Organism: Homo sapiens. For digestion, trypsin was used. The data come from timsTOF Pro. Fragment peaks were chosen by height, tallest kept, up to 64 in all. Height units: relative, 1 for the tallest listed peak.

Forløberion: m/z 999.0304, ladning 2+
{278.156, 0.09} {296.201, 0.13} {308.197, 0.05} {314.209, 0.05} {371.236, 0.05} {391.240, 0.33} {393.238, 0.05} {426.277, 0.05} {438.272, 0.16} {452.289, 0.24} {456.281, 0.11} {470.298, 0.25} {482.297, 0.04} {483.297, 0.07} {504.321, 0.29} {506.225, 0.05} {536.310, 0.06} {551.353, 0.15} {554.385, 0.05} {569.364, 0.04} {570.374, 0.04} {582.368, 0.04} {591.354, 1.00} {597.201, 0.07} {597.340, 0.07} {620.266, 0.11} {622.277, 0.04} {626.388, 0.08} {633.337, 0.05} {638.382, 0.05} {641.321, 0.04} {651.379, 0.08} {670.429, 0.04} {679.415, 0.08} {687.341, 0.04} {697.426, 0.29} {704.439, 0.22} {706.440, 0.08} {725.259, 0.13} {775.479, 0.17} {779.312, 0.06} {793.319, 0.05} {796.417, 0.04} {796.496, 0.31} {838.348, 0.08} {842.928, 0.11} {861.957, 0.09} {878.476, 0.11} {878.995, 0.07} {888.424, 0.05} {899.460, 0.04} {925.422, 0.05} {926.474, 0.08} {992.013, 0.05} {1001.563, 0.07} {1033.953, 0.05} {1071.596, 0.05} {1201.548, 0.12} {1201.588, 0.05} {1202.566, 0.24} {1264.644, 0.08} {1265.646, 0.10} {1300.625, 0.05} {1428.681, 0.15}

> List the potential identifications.
ITVVGVGAVGM[Oxidation]AC[Trioxidation]AISILMK - 90%

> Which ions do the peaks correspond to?
y2: 278.156
b3-H2O: 296.201
b3: 314.209
y3: 391.240
b5-H2O: 452.289
b5: 470.298
y4: 504.321
b6-H2O: 551.353
b6: 569.364
y5: 591.354
b7: 626.388
b8-H2O: 679.415
b8: 697.426
y6: 704.439
y7: 775.479
b9: 796.496
y8: 926.474
b12: 1071.596
y11: 1201.548
y12: 1300.625
y14: 1428.681

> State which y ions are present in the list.
y2, y3, y4, y5, y6, y7, y8, y11, y12 and y14.